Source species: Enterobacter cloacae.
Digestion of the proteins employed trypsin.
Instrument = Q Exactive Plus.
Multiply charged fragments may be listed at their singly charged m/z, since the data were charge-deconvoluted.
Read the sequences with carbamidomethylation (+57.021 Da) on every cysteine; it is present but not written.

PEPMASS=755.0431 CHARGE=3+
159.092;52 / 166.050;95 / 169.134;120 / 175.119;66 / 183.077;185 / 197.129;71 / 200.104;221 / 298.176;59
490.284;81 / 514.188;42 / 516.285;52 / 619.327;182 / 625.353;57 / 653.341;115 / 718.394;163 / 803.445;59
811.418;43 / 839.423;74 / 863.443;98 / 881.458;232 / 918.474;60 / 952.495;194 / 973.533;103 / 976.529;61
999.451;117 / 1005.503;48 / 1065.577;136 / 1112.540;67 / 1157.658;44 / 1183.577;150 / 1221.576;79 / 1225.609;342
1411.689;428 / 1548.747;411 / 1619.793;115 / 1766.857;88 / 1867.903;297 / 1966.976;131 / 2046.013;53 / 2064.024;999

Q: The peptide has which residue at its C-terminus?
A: R = arginine.

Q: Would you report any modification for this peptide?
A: None to report.

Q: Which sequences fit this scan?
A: AQPVTFAHWCLAYVEMLAR
Conf.: 99%

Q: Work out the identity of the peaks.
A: 175.119 (y1), 490.284 (y4), 619.327 (y5), 718.394 (y6), 881.458 (y7), 952.495 (y8), 1065.577 (y9), 1225.609 (y10), 1411.689 (y11), 1548.747 (y12), 1619.793 (y13), 1766.857 (y14), 1867.903 (y15), 1966.976 (y16), 2064.024 (y17), 200.104 (b2), 863.443 (y7-H2O), 2046.013 (y17-H2O), 183.077 (b2-NH3), 169.134 (internal PV-CO), 197.129 (internal PV), 298.176 (internal PVT), 516.285 (internal PVTFA), 653.341 (internal PVTFAH), 159.092 (immonium W)

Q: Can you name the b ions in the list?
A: b2.

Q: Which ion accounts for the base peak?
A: m/z 2064.024 is due to y17, that is, the last 17 residues (PVTFAHWCLAYVEMLAR), charge 1+.